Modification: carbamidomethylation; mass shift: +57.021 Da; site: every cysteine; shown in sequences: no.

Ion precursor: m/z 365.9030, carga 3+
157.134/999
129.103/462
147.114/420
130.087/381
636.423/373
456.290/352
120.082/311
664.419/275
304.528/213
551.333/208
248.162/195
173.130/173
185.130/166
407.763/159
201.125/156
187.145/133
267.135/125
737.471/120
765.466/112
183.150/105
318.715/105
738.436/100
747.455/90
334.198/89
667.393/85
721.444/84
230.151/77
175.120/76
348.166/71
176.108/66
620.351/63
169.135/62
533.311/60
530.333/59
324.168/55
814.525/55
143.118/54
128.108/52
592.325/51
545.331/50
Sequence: AIPIRPSITK
Reliability: secure
Mods: none
Molecular formula: C50H90N14O13
Precursor error: +5.5 ppm
Explained intensity: 63%
Cleavages seen: 5 of 9
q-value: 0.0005
Observed mass: 1094.687 Da
Order not shown by the fragments: A1-I2, I4-R5, P6-I8
Fragment matches:
157.134/999 "a2"
129.103/462 "y1-H2O"
147.114/420 "y1"
130.087/381 "y1-NH3"
636.423/373 "unassigned"
456.290/352 "y8 2+"
120.082/311 "unassigned"
664.419/275 "internal PIRPSI"
304.528/213 "y8 3+"
551.333/208 "internal PIRPS"
248.162/195 "y2"
173.130/173 "internal SI-CO"
185.130/166 "b2"
407.763/159 "y7 2+"
201.125/156 "internal SI"
187.145/133 "unassigned"
267.135/125 "unassigned"
737.471/120 "unassigned"
765.466/112 "unassigned"
183.150/105 "unassigned"
318.715/105 "unassigned"
738.436/100 "unassigned"
747.455/90 "unassigned"
334.198/89 "unassigned"
667.393/85 "unassigned"
721.444/84 "unassigned"
230.151/77 "y2-H2O"
175.120/76 "unassigned"
348.166/71 "unassigned"
176.108/66 "unassigned"
620.351/63 "unassigned"
169.135/62 "unassigned"
533.311/60 "unassigned"
530.333/59 "unassigned"
324.168/55 "unassigned"
814.525/55 "y7"
143.118/54 "unassigned"
128.108/52 "unassigned"
592.325/51 "unassigned"
545.331/50 "y5"

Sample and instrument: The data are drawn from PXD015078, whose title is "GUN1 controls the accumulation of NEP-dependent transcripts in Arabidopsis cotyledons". The biological source of the sample is Arabidopsis thaliana. Protease for the digest: trypsin. Measured on Q Exactive.